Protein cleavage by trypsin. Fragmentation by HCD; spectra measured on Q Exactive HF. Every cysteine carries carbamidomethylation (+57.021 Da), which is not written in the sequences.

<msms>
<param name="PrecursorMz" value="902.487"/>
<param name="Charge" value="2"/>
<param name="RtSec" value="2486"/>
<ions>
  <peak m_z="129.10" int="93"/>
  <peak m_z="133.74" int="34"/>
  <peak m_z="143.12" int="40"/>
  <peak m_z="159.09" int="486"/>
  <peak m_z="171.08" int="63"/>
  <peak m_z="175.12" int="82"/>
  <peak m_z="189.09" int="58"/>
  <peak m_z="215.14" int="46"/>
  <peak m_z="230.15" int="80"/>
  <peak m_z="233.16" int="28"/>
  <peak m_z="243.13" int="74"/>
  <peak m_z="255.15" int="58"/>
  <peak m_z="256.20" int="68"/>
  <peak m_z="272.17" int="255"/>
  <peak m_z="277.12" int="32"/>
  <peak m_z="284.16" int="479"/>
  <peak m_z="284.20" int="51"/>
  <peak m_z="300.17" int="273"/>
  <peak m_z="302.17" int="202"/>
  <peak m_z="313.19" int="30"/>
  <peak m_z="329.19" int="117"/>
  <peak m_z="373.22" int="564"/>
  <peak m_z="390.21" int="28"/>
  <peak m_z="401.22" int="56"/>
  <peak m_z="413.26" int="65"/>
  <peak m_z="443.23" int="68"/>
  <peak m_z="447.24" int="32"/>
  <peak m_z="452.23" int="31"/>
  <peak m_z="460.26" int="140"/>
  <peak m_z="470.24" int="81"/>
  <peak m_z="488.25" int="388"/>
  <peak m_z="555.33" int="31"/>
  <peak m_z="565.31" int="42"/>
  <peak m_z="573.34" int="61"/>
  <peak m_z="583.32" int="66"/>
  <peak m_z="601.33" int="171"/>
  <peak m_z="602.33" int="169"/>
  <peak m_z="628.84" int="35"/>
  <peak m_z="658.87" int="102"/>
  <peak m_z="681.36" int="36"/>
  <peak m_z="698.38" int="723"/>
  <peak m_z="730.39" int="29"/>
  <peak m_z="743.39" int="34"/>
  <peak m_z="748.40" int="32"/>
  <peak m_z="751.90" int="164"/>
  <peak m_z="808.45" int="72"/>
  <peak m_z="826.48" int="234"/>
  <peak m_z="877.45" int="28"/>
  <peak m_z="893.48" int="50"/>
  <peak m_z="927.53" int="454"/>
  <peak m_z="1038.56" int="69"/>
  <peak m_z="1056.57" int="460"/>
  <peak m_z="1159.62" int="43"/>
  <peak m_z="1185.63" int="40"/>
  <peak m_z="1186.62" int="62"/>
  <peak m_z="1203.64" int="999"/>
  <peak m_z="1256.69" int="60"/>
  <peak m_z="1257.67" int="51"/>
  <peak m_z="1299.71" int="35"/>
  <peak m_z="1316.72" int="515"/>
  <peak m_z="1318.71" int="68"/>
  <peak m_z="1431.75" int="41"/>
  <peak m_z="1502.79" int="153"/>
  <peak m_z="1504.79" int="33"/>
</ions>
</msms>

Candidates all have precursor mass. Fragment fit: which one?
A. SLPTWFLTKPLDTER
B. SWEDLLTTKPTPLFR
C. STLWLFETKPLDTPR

C fits best.

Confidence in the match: near certain, 99%
Marked peaks: y1 (175.12), y2 (272.17), y3 (373.22), y6 (698.38), y7 (826.48), y8 (927.53), y9 (1056.57), y12 (1502.79), y12^2+ (751.90), y13^2+ (808.45), b2 (189.09), b3 (302.17), b4 (488.25), b5 (601.33), b6 (748.40), b7 (877.45), b10 (1203.64), b10^2+ (602.33), b11 (1316.72), b11^2+ (658.87), b12 (1431.75), y2-NH3 (255.15), y6-NH3 (681.36), y9-H2O (1038.56), y12-NH3^2+ (743.39), b2-H2O (171.08), b3-H2O (284.16), b4-H2O (470.24), b5-H2O (583.32), b6-H2O (730.39), b10-H2O (1185.63), b10-NH3 (1186.62), b11-NH3 (1299.71), a4 (460.26), a5 (573.34), p-H2O^2+ (893.48), internal TL (215.14), internal TK (230.15), internal FE (277.12), internal LW (300.17), internal LFE (390.21), internal TLW (401.22), internal LWL (413.26), internal WLF (447.24), immonium W (159.09)